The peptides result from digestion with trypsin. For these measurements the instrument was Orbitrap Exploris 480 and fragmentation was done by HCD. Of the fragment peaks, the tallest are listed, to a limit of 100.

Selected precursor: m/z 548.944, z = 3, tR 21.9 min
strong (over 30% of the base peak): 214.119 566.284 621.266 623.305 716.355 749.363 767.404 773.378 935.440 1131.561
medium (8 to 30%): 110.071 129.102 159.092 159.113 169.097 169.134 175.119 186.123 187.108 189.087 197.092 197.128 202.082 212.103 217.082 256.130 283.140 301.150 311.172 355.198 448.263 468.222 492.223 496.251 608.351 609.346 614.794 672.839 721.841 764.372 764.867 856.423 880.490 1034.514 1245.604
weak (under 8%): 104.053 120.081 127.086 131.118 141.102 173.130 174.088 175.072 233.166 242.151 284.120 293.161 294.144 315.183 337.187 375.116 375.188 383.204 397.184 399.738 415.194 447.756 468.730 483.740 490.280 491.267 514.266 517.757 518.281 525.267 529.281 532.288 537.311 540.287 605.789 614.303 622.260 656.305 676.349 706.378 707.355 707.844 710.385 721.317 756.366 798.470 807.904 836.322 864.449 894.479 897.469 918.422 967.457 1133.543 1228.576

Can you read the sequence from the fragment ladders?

Precursor record: m/z 548.944 | charge 3+ | neutral mass 1643.810 Da.

From the C-terminus, the y series, with water plus one proton (19.018) as its origin:
y1 175.119: +156.101 = R
y ion 492.223: +317.104 = a gap that fits M + W (order open)
y ion 621.266: +129.043 = E
y ion 749.363: +128.097 = K
y ion 935.440: +186.077 = W
y ion 1034.514: +99.074 = V
y ion 1131.561: +97.047 = P
y ion 1245.604: +114.043 = N
Remaining mass between the last y ion and MH+: 399.21 = a gap (residues unknown)

b-ion series, N-terminus onward, starting at 1.007 (a proton):
b2 214.119: +213.112 = a gap that fits G + R, or N + V (order open)
b3 301.150: +87.031 = S
b5 514.266: +213.116 = a gap that fits G + R, or N + V (order open)
b7 710.385: +196.119 = a gap that fits P + V (order open)

From b 301.150, y 1245.604 and the neutral mass: 99.07 = V

Together the steps give <213.112>SVNPVWKE<317.104>R, with each open stretch written as its mass.

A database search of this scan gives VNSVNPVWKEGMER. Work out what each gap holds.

- VN: calculated 213.111, observed 213.112
- GME: calculated 317.105, observed 317.104
Peptide mass: 1643.809 Da (calculated).

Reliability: near certain, 99%
Fragment ions: 104.053 [imm. M], 159.092 [imm. W], 159.113 [internal SV-CO], 169.097 [internal SV-H2O], 169.134 [internal PV-CO], 174.088 [internal NS-CO], 175.119 [y1], 186.123 [a2], 187.108 [internal SV], 197.092 [b2-NH3], 197.128 [internal PV], 202.082 [internal NS], 212.103 [internal NP], 214.119 [b2], 283.140 [b3-H2O], 301.150 [b3], 311.172 [internal VNP], 315.183 [internal WK], 375.188 [y6++], 415.194 [internal NSVN], 468.222 [y7++], 492.223 [y4], 496.251 [b5-H2O], 514.266 [b5], 517.757 [y8++], 566.284 [y9++], 614.303 [y10-H2O++], 614.794 [y10-NH3++], 621.266 [y5], 623.305 [y10++], 672.839 [y11++], 707.355 [y12-H2O++], 707.844 [y12-NH3++], 710.385 [b7], 716.355 [y12++], 749.363 [y6], 764.372 [y13-H2O++], 764.867 [y13-NH3++], 773.378 [y13++], 918.422 [y7-NH3], 935.440 [y7], 1034.514 [y8], 1131.561 [y9], 1228.576 [y10-NH3], 1245.604 [y10]